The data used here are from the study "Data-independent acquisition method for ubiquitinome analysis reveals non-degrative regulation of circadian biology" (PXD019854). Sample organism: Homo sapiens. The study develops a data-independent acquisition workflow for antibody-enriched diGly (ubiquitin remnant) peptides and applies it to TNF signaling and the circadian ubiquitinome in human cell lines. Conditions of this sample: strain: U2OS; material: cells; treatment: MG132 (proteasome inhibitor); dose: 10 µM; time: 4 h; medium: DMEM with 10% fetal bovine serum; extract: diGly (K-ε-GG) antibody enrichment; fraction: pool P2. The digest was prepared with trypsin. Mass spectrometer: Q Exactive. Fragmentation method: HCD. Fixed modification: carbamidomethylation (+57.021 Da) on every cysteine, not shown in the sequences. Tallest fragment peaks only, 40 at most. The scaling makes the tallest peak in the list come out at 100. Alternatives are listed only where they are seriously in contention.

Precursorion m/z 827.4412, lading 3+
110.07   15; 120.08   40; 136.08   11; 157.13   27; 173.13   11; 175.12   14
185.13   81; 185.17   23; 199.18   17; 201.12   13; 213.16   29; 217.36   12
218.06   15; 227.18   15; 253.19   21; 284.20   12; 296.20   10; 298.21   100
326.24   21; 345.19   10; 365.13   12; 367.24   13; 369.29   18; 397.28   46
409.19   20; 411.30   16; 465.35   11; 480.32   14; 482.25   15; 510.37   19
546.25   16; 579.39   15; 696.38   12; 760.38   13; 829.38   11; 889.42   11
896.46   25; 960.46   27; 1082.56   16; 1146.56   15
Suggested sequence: ALLVLLSLGCFFSVAETLHSM[Oxidation]R
Conf.: 0.99
Modifications: oxidation on M21; Formula: C112H182N28O31S2; Matched intensity: 84%; Bond coverage: 12 of 21; Protein: WD repeat-containing protein 11 (WDR11, Q9BZH6); Protein's organism: Homo sapiens; Residues the ladder does not order: A1-L2, L6-L8, G9-F12, S13-V14, T17-L18, S20-M21
Fragment matches: b3 = 298.21; b2 = 185.13; b4 = 397.28; imm(F) = 120.08; int(LV) = 213.16; a2 = 157.13; y8 = 960.46; y8-CH4SO = 896.46; int(LV-CO) = 185.17; int(LLV) = 326.24; y3 = 409.19; b5 = 510.37; a4 = 369.29; int(LL-CO) = 199.18; y4 = 546.25; y10-CH4SO = 1082.56; int(GC) = 218.06; y10 = 1146.56; imm(H) = 110.07; int(LL) = 227.18; y4-CH4SO = 482.25; y1 = 175.12; int(LS) = 201.12; y6 = 760.38; int(GCF) = 365.13; y6-CH4SO = 696.38; int(LS-CO) = 173.13; y14++ = 829.38; y7 = 889.42; y3-CH4SO = 345.19